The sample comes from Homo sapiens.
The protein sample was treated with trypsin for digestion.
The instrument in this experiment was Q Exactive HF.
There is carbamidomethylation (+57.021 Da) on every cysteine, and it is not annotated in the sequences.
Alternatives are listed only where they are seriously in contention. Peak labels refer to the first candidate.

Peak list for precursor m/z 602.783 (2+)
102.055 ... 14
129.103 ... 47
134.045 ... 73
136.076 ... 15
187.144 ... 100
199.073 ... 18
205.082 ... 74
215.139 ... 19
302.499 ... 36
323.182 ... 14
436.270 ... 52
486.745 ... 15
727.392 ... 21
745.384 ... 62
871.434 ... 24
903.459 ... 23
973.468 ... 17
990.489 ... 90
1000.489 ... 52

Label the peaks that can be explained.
[(102.06, "Imm-E"), (134.05, "y1"), (136.08, "Imm-Y"), (205.08, "y2"), (323.18, "b3"), (436.27, "b4"), (727.39, "b6"), (871.43, "b8"), (1000.49, "b9")]

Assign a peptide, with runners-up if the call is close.
* KGHIYQGSEAD, 99%

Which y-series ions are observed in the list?
y1 and y2.

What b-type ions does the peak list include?
b3, b4, b6, b8 and b9.